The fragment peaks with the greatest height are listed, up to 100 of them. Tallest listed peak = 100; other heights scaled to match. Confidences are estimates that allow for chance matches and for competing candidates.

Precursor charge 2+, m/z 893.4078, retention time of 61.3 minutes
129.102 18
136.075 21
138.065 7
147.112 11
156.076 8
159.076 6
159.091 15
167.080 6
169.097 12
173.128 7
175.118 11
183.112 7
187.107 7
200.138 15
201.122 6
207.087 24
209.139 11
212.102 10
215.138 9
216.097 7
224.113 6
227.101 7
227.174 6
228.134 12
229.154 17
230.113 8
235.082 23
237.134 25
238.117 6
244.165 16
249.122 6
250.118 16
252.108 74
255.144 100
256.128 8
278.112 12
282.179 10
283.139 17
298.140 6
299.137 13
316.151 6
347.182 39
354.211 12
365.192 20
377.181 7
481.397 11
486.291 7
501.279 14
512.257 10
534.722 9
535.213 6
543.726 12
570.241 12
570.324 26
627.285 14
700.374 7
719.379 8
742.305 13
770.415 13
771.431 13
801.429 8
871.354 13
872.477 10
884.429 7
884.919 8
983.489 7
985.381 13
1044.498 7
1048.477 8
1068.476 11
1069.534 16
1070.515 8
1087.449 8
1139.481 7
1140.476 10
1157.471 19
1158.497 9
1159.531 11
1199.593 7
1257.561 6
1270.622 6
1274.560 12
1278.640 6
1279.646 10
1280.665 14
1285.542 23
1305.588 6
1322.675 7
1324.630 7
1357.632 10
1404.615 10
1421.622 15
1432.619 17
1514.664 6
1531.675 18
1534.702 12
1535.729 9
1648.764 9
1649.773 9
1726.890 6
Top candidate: HNLFDDENTAQFVHV
Confidence: fairly confident
Formula: C79H112N22O26
Mass error: -6.0 ppm
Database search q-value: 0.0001
Source protein: Kallikrein-1 (KLK1, P06870)
Residues: 78-92
Organism: Homo sapiens
Termini: one end was not made by the enzyme
Assigned peaks:
255.144: y2
354.211: y3
501.279: y4
700.374: y6
801.429: y7
1044.498: y9
1159.531: y10
1274.560: y11
1421.622: y12
1534.702: y13
1648.764: y14
252.108: b2
365.192: b3
512.257: b4
627.285: b5
742.305: b6
871.354: b7
985.381: b8
543.726: b9 2+
1157.471: b10
1285.542: b11
1432.619: b12
1531.675: b13
237.134: y2-H2O
1404.615: y12-NH3
235.082: b2-NH3
347.182: b3-H2O
534.722: b9-H2O 2+
535.213: b9-NH3 2+
1139.481: b10-H2O
570.241: b10-H2O 2+
1514.664: b13-NH3
224.113: a2
200.138: NL-CO internal
216.097: NT internal
228.134: NL internal
1649.773: y14 iso1

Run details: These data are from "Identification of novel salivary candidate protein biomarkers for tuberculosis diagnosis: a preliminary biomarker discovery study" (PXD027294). The analysed material came from Homo sapiens. Experimental condition: material: saliva. Proteins were digested with trypsin. The instrument was Q Exactive, and the fragmentation method was HCD.